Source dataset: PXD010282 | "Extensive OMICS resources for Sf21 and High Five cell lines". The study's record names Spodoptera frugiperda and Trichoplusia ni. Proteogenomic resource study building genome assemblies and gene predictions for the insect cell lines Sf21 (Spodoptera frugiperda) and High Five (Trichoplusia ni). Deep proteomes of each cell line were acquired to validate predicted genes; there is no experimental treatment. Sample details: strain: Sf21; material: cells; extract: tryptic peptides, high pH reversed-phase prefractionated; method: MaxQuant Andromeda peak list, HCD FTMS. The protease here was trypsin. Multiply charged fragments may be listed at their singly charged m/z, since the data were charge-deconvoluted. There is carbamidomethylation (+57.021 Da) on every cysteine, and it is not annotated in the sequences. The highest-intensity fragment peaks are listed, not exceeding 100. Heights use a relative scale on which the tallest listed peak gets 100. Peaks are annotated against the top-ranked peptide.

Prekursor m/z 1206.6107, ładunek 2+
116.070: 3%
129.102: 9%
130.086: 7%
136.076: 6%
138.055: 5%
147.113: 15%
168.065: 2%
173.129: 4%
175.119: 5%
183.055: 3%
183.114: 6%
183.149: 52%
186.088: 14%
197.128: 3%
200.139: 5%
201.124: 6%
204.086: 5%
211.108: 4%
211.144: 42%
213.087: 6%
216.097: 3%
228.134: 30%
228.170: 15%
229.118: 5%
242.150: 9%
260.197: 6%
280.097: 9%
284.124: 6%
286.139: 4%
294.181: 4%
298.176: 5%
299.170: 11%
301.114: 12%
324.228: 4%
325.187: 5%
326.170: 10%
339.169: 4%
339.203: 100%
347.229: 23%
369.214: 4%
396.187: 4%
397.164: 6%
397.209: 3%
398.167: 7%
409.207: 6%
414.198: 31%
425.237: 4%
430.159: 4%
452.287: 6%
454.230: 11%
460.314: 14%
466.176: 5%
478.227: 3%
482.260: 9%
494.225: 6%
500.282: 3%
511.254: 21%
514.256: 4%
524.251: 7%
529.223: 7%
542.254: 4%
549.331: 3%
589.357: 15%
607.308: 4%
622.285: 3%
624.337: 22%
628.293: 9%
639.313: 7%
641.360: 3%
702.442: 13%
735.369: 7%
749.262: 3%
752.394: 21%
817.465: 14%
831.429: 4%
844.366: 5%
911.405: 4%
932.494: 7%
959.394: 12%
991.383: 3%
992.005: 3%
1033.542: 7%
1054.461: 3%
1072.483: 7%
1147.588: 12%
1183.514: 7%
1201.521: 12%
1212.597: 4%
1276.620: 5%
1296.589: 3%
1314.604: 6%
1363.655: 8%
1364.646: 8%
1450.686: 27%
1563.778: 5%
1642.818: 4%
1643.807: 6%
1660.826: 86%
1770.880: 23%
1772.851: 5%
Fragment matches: [(147.113, "y1"), (260.197, "y2"), (347.229, "y3"), (460.314, "y4"), (589.357, "y5"), (702.442, "y6"), (817.465, "y7"), (932.494, "y8"), (1033.542, "y9"), (1147.588, "y10"), (1276.620, "y11"), (1363.655, "y12"), (1450.686, "y13"), (1563.778, "y14"), (1660.826, "y15"), (228.134, "b2"), (299.170, "b3"), (414.198, "b4"), (511.254, "b5"), (624.337, "b6"), (752.394, "b7"), (129.102, "y1-H2O"), (130.086, "y1-NH3"), (1642.818, "y15-H2O"), (1643.807, "y15-NH3"), (1770.880, "y16-H2O"), (211.108, "b2-NH3"), (396.187, "b4-H2O"), (494.225, "b5-NH3"), (607.308, "b6-NH3"), (735.369, "b7-NH3"), (831.429, "b8-H2O"), (200.139, "a2"), (173.129, "IS-CO internal"), (183.114, "IS-H2O internal"), (183.149, "PI-CO internal"), (186.088, "NA internal"), (201.124, "IS internal"), (211.144, "PI internal"), (213.087, "DP internal"), (216.097, "NT internal"), (229.118, "DI internal"), (242.150, "IQ internal"), (284.124, "ADP internal"), (298.176, "PIS internal"), (301.114, "NAD internal"), (326.170, "DPI internal"), (339.203, "PIQ internal"), (397.209, "ADPI internal"), (398.167, "NADP internal"), (452.287, "IQPI internal"), (454.230, "DPIQ internal"), (628.293, "PISSEN internal"), (1364.646, "y12 13C")]
Proposed sequence: INADPIQPISSENTDDIEISIK, firm
Error: +0.0 ppm
Bonds covered: 20 of 21
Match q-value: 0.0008
From protein: SFRICE_005529 (SFRICE_005529, A0A2H1V8U7)
Position in protein: 428-449
Organism: Spodoptera frugiperda
Precursor neutral mass: 2411.207 Da
Order taken from the database: I1-N2